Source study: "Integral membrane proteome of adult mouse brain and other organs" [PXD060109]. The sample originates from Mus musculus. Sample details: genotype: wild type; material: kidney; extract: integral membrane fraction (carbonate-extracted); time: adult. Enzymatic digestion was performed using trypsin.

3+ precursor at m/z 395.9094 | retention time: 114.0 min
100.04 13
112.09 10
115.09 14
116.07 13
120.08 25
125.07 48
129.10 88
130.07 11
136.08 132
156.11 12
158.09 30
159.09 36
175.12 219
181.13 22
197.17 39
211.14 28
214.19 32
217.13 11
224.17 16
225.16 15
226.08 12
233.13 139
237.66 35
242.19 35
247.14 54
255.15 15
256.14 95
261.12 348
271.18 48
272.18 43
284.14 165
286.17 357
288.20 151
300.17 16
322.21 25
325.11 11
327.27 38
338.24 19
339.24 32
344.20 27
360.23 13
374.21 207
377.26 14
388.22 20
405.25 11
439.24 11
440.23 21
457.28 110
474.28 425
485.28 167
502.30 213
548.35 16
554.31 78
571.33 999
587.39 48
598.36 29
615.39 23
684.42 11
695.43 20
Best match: KLPYLPWIR
Estimated probability: 99%
Runners-up: none found
Mods: none | Chemical formula: C60H92N14O11 | Monoisotopic mass: 1184.7070 Da | Precursor error: -0.5 ppm | Explained intensity: 85% | Bond coverage: 7 of 8 | Residues whose order the peaks leave open: K1-L2
Identified fragments: 175.12 y1, 288.20 y2, 474.28 y3, 571.33 y4, 286.17 y4++, 684.42 y5, 242.19 b2, 339.24 b3, 502.30 b4, 615.39 b5, 158.09 y1-NH3, 271.18 y2-NH3, 554.31 y4-NH3, 224.17 b2-H2O, 225.16 b2-NH3, 322.21 b3-NH3, 485.28 b4-NH3, 598.36 b5-NH3, 214.19 a2, 587.39 a5, 211.14 int. LP, 233.13 int. PY-CO, 256.14 int. PW-CO, 261.12 int. PY, 272.18 int. WI-CO, 284.14 int. PW, 300.17 int. WI, 374.21 int. LPY, 112.09 immonium R-NH3, 136.08 immonium Y, 159.09 immonium W